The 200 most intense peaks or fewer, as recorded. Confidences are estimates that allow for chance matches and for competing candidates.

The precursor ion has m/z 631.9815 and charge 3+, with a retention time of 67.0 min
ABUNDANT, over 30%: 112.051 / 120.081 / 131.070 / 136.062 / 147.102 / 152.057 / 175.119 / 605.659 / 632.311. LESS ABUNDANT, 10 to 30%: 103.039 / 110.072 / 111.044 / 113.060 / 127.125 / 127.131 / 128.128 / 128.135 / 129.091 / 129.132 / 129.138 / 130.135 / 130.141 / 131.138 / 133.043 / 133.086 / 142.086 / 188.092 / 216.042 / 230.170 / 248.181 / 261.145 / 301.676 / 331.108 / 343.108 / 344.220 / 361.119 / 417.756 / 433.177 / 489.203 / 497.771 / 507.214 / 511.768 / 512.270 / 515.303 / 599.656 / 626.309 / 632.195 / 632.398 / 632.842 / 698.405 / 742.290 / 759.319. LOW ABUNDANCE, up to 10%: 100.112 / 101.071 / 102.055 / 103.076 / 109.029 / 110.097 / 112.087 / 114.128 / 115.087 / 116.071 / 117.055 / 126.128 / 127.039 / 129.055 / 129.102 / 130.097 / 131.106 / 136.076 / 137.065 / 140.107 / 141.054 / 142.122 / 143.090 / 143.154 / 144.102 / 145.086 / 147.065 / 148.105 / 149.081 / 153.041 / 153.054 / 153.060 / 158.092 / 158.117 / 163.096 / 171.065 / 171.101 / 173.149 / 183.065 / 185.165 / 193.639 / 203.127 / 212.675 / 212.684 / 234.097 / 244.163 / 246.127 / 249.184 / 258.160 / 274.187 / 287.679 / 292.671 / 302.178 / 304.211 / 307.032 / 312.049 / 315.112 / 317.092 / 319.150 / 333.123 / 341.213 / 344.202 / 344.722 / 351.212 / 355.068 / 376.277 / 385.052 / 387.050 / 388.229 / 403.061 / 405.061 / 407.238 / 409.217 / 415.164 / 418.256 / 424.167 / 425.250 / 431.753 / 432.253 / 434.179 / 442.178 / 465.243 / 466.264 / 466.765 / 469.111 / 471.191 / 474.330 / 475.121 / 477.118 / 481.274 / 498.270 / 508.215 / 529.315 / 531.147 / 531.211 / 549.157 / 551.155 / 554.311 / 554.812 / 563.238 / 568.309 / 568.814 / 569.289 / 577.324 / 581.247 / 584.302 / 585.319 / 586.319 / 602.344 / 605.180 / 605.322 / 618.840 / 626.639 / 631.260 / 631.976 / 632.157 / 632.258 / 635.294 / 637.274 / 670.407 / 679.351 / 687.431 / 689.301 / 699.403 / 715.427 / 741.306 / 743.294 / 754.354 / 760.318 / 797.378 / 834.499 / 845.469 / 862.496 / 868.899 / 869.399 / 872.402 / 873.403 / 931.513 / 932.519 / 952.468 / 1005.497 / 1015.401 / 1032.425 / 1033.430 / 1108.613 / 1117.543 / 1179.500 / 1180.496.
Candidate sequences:
1) (tmt)-RESIFC(cam)IQY(ph)NVR: very high, 99%
Modified residues: a TMT 6/10/11-plex tag on the N-terminus, carbamidomethylation on C6 and phosphorylation on Y9; Molecular formula: C77[13C]4H130N22[15N]O25PS; Theoretical neutral mass: 1892.9171 Da; Bonds covered: 10 of 11; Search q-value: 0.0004; Organism: Homo sapiens; Precursor neutral mass: 1892.923 Da
Peak labels: 175.119: y1, 274.187: y2, 388.229: y3, 759.319: y5, 872.402: y6, 1032.425: y7, 1179.500: y8, 193.639: b1++, 258.160: b2++, 602.344: b3, 301.676: b3++, 715.427: b4, 862.496: b5, 431.753: b5++, 511.768: b6++, 568.309: b7++, 158.092: y1-NH3, 742.290: y5-NH3, 1015.401: y7-NH3, 585.319: b3-NH3, 292.671: b3-H2O++, 698.405: b4-NH3, 845.469: b5-NH3, 1005.497: b6-NH3, 687.431: a4, 834.499: a5, 626.309: p-NH3+++, 631.976: p+++, 101.071: immonium Q, 102.055: immonium E, 112.087: immonium R-NH3, 120.081: immonium F, 133.043: immonium C(cam), 136.076: immonium Y, 216.042: immonium Y(ph), 230.170: whole tag, 126.128: reporter, 127.125: reporter, 127.131: reporter, 128.128: reporter, 128.135: reporter, 129.132: reporter, 129.138: reporter, 130.135: reporter, 130.141: reporter, 131.138: reporter, 302.178: b3++ isotope, 432.253: b5++ isotope, 512.270: b6++ isotope, 568.814: b7++ isotope, 586.319: b3-NH3 isotope, 626.639: p-NH3+++ isotope, 699.403: b4-NH3 isotope, 743.294: y5-NH3 isotope, 760.318: y5 isotope, 873.403: y6 isotope, 1033.430: y7 isotope, 1180.496: y8 isotope

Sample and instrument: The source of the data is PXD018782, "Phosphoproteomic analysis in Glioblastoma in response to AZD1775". Taxonomy: Homo sapiens. The sample: strain: patient-derived xenograft line GBM22; material: glioblastoma xenograft tumour tissue; health: glioblastoma; method: TMT10plex labelling. The proteins had been digested by trypsin. Fragmented by HCD.